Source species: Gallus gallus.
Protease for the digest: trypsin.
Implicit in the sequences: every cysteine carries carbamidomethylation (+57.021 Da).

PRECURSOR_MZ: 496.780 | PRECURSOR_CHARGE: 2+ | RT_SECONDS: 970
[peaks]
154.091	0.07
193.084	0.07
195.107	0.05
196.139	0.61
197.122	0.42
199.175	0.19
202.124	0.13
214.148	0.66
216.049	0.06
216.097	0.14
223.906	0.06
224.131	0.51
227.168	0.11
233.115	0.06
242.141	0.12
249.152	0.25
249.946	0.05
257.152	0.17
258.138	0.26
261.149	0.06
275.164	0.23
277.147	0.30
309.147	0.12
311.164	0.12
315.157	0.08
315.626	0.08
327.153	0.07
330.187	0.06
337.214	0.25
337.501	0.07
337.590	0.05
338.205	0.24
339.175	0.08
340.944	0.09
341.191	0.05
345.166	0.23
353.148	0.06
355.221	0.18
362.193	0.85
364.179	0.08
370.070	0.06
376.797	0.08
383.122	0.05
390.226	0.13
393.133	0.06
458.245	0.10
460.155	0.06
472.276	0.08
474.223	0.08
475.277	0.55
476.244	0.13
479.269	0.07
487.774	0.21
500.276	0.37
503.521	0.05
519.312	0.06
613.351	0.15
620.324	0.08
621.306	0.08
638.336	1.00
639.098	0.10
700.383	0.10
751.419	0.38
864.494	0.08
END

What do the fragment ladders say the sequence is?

The neutral mass calculated from the precursor m/z 496.780 and charge 2+ is 991.545 Da.

Take water plus a proton (19.018) as the start and read the y series from the C-terminus:
y2 275.164: +256.146 = a gap that could be K + Q
y3 362.193: +87.029 = S
y4 475.277: +113.084 = L/I
y5 638.336: +163.059 = Y
y6 751.419: +113.083 = L/I
y7 864.494: +113.075 = L/I
From the last y ion to the whole peptide (MH+): 128.06 = Q

Reading from the N-terminal end, the b series starts at a proton (1.007):
b2 242.141: +241.134 = a gap that could be L/I + Q
b3 355.221: +113.080 = L/I

These steps get as far as QLLYLS<gap 256.146>, leaving the gaps open. Each L may be isoleucine.

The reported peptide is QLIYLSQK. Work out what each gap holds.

Gap 256.146 -> QK (256.154)
Peptide mass: 991.570 Da (calculated).

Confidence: 99%
Peak labels:
199.175  int LI-CO
214.148  a_2
224.131  b_2-H2O
227.168  int LI
242.141  b_2
249.152  int IY-CO
257.152  y_2-H2O
258.138  y_2-NH3
275.164  y_2
277.147  int IY
311.164  y_5-NH3++
337.214  b_3-H2O
338.205  b_3-NH3
345.166  y_3-NH3
355.221  b_3
362.193  y_3
364.179  int YLS
390.226  int LIY
458.245  y_4-NH3
475.277  y_4
487.774  precursor-H2O++
500.276  b_4-H2O
613.351  b_5-H2O
620.324  y_5-H2O
621.306  y_5-NH3
638.336  y_5
700.383  b_6-H2O
751.419  y_6
864.494  y_7